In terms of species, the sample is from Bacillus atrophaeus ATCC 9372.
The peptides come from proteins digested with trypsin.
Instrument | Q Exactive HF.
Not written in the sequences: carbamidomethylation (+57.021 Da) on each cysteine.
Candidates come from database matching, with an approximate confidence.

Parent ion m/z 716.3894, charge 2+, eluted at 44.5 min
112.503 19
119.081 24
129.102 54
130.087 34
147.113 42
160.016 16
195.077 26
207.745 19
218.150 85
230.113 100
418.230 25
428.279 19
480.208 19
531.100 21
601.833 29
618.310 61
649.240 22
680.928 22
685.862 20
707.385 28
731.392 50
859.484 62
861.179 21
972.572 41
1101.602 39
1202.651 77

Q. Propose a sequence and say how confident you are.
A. TQTEIKIAEAEAK
Confidence in the match: high
Competing matches: none in contention

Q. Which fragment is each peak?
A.
147.113	y1 +K
218.150	y2 +A
418.230	y4 +AE
618.310	y6 +AE
731.392	y7 +I
859.484	y8 +K
972.572	y9 +I
1101.602	y10 +E
1202.651	y11 +T
601.833	y11 2+
230.113	b2 +TQ
129.102	y1-H2O
130.087	y1-NH3
707.385	precursor-H2O 2+